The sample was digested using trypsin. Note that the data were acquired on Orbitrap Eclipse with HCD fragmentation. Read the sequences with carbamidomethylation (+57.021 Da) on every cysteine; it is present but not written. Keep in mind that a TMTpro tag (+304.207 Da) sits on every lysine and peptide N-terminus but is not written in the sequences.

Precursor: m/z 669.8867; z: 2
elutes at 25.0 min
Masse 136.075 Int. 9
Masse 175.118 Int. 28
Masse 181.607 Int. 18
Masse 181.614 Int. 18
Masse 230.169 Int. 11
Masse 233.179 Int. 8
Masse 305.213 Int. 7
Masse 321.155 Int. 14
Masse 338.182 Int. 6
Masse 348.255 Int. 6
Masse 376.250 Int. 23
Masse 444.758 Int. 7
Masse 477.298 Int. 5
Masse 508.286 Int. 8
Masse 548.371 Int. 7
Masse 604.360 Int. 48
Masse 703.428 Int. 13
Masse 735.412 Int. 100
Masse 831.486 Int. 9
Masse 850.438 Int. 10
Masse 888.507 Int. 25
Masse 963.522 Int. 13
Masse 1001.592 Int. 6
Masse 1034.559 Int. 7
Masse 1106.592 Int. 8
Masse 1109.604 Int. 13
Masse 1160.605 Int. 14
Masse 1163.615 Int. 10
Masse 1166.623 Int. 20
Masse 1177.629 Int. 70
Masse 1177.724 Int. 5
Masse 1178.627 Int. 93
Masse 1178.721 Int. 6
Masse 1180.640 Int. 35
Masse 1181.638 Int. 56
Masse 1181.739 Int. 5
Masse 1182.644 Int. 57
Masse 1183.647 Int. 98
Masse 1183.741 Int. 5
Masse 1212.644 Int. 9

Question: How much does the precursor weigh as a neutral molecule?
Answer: The value is 1337.759 Da, the product of (m/z − 1.00728) and 2.

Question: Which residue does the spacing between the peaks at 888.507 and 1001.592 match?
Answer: Taking the difference yields 113.085, in agreement with leucine or isoleucine (L/I), residue mass 113.084.

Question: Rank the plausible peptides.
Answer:
  ALDVQGIYR (prob. 0.99)

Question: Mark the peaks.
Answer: 136.075 = immonium Y, 175.118 = y1, 305.213 = intact tag, 321.155 = y2-NH3, 338.182 = y2, 348.255 = a1, 376.250 = b1, 508.286 = y4, 604.360 = b3, 703.428 = b4, 735.412 = y6, 831.486 = b5, 850.438 = y7, 888.507 = b6, 963.522 = y8, 1001.592 = b7

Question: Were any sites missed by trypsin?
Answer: Zero missed sites.

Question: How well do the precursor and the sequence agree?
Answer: The computed m/z is 669.8887; the error is therefore -2.9 ppm.

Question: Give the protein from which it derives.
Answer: GEM-interacting protein (GMIP, Q9P107), residues 579 to 587.

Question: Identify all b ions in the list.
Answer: b1, b3, b4, b5, b6 and b7.